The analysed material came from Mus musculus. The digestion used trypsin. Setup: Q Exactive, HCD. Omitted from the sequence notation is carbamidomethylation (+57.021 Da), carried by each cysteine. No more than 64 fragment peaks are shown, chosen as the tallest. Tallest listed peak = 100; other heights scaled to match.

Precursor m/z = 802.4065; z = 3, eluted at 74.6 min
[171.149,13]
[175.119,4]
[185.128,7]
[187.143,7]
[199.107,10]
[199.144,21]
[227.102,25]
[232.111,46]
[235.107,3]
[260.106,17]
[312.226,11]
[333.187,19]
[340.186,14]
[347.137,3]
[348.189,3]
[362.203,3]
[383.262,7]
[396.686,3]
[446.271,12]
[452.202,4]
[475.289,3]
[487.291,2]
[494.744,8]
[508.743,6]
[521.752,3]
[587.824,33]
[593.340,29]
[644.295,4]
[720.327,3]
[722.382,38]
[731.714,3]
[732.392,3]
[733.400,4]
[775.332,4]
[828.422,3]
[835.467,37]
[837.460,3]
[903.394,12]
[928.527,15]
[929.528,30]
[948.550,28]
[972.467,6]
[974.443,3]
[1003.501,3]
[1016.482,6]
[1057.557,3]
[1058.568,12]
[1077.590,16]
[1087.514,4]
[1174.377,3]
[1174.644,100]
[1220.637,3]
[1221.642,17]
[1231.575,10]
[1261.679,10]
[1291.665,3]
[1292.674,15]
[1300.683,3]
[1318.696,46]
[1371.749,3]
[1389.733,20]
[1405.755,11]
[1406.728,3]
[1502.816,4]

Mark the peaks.
175.119 y1, 185.128 int. LA, 199.107 int. PE-CO, 227.102 int. PE, 232.111 a2, 260.106 b2, 333.187 y3, 340.186 int. PEL, 347.137 b3, 446.271 y4, 452.202 b7++, 508.743 b8++, 587.824 y10++, 593.340 y5, 720.327 b13-H2O++, 722.382 y6, 775.332 b6, 835.467 y7, 903.394 b7, 948.550 y8, 1016.482 b8, 1077.590 y9, 1087.514 b9, 1174.644 y10, 1231.575 b11, 1261.679 y11, 1300.683 y12-H2O, 1318.696 y12, 1389.733 y13, 1502.816 y14

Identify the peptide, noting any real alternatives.
CVSK[GG]DAQLAGSPELLEFLGTR
Est. probability: 0.99
Not ruled out: -

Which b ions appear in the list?
b2, b3, b6, b7, b8, b9 and b11.

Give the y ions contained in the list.
y1, y3, y4, y5, y6, y7, y8, y9, y10, y11, y12, y13 and y14.